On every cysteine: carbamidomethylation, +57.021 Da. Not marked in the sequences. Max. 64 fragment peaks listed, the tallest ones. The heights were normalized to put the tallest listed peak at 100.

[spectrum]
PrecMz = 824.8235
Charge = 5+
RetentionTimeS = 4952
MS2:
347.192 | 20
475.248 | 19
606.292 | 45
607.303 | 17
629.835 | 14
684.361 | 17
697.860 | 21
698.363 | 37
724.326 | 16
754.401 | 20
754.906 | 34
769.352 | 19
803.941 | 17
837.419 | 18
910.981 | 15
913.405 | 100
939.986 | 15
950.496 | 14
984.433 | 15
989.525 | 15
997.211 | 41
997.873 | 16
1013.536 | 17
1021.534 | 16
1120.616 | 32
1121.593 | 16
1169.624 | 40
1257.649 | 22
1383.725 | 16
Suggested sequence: TEAGDHLLIAVHHLVVDGVSWRILLEDFASGYMQAEK - 0.90
PTMs: none
Molecular formula: C186H287N49O55S
Theoretical neutral mass: 4119.0888 Da
Explained intensity: 69%
Cleavages seen: 17 of 36
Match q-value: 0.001
Protein match: Surfactin synthase subunit 2 (srfAB, Q04747)
Precursor neutral mass: 4119.081 Da
Residues whose order the peaks leave open: T1-L7, V16-D17, G18-D27, S30-G31, A35-K37
Peak annotations:
ion	m/z
y8	913.405
y5	606.292
b27^3	997.211
b14^2 iso1	754.906
b11	1120.616
b12	1257.649
b13^2	697.860
y3	347.192
b14^2	754.401
y6	769.352
y4	475.248
b8	837.419
b15^2	803.941
b7	724.326
b10	1021.534
y9	984.433
b17^2	910.981
b9	950.496

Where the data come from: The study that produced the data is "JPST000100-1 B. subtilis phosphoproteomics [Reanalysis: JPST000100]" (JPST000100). The sample was sourced from Bacillus subtilis. The sample: extract: phosphopeptide enrichment. Digestion of the proteins employed trypsin. The peptides were measured on TripleTOF 5600.